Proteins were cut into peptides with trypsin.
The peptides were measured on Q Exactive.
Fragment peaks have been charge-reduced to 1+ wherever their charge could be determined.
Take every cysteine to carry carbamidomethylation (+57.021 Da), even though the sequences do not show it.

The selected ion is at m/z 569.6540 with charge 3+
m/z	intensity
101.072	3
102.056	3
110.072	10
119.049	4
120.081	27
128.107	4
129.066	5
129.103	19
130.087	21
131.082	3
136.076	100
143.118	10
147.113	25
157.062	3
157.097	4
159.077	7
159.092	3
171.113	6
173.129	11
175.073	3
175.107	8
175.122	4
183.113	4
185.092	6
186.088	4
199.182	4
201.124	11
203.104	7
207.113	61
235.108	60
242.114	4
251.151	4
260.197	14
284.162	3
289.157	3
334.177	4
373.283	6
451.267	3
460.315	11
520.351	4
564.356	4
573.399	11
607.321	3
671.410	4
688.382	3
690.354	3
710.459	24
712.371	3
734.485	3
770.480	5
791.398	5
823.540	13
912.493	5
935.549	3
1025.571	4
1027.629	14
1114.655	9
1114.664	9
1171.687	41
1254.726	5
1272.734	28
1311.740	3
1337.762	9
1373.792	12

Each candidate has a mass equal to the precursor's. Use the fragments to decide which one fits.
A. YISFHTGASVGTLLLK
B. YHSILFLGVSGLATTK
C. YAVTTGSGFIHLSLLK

Best fit: C

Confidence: firm
Fragment annotation:
mz,ion
110.072,imm(H)
120.081,imm(F)
129.103,y1-H2O
130.087,y1-NH3
131.082,internal TG-CO
136.076,imm(Y)
143.118,internal AV-CO
147.113,y1
159.077,internal TG
171.113,internal AV
173.129,internal VT-CO
175.107,internal TT-CO
183.113,internal VT-H2O
185.092,internal TT-H2O
201.124,internal VT
203.104,internal TT
207.113,a2
235.108,b2
251.151,internal IH
260.197,y2
334.177,b3
373.283,y3
451.267,internal IHLS
460.315,y4
573.399,y5
710.459,y6
823.540,y7
1027.629,y9
1114.664,y10
1171.687,y11
1254.726,y12-H2O
1272.734,y12
1373.792,y13